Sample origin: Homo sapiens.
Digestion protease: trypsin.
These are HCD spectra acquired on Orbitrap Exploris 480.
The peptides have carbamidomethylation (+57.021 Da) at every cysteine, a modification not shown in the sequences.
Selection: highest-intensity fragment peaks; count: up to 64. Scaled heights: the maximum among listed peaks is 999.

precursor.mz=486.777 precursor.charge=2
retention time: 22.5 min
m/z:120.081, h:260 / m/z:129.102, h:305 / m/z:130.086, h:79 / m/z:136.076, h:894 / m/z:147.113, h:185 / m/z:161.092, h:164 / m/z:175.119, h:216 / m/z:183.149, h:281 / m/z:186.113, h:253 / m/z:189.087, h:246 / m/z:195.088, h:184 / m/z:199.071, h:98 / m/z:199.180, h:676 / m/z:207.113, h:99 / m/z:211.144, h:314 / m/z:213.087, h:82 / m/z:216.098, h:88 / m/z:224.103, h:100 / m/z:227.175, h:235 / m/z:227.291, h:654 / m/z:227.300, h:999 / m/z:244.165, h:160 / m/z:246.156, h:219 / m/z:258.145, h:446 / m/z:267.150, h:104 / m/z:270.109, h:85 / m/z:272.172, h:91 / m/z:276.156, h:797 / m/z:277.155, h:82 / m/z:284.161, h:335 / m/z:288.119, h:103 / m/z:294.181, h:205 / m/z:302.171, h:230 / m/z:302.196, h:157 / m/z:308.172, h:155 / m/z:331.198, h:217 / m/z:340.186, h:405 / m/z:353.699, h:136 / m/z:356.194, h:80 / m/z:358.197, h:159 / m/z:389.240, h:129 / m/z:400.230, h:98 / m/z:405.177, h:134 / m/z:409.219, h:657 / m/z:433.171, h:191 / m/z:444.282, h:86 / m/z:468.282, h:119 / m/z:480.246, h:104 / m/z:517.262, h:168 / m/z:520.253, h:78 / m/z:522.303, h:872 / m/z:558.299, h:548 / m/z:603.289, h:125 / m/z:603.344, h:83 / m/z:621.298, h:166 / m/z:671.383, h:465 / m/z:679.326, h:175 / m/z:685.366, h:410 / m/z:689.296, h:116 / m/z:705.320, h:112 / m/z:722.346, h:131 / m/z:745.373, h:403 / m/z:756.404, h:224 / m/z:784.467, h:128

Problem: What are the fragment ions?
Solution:
- y1 +R, 175.119
- y2 +P, 272.172
- y4 +GA, 400.230
- y6 +AS, 558.299
- y7 +L, 671.383
- y8 +L, 784.467
- b2 +TS, 189.087
- b3 +L, 302.171
- b3-H2O, 284.161
- b5-H2O, 468.282
- a2, 161.092

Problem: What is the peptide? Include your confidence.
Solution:
#1 TSLLASGAPR (very strong, 99%)
Likely also present: LGHPDTLNQGEFK, 3+, precursor 485.91. Ions: y1 147.113, y2 294.181, b3 308.172, y4 480.246, b5 520.253, b6 621.298, y6 722.346